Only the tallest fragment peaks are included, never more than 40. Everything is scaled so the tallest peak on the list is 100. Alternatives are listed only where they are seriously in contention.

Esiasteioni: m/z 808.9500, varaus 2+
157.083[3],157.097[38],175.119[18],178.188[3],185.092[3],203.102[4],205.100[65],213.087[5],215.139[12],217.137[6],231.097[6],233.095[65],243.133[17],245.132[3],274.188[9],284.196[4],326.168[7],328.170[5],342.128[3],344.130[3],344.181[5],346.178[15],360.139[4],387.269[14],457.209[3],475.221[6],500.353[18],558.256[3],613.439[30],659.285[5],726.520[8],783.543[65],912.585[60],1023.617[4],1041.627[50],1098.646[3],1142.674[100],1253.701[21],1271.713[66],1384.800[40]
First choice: TMLETEEGILLLVR
Est. probability: 0.99
Mods: none | Chemical formula: C71H125N17O23S | Calculated monoisotopic mass: 1615.8855 Da | Precursor error: -0.0 ppm | Matched intensity: 93% | Bonds covered: 12 of 13 | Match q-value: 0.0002 | Measured neutral mass: 1615.885 Da
Peak identities:
175.12: y(1)
203.10: int. ET-CO
205.10: a(2)
213.09: int. ET-H2O
215.14: int. LE-CO
217.14: int. ML-CO
231.10: int. ET
233.10: b(2)
243.13: int. LE
245.13: int. ML
274.19: y(2)
284.20: int. GIL
326.17: int. LET-H2O
328.17: b(3)-H2O
342.13: int. ETE-H2O
344.18: int. LET
346.18: b(3)
360.14: int. ETE
387.27: y(3)
457.21: b(4)-H2O
475.22: b(4)
500.35: y(4)
558.26: b(5)-H2O
613.44: y(5)
726.52: y(6)
783.54: y(7)
912.59: y(8)
1023.62: y(9)-H2O
1041.63: y(9)
1142.67: y(10)
1253.70: y(11)-H2O
1271.71: y(11)
1384.80: y(12)

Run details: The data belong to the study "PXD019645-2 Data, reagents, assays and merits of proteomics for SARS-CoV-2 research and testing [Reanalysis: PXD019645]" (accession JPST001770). Digestion protease: trypsin. Note that the instrument was Orbitrap Fusion Lumos.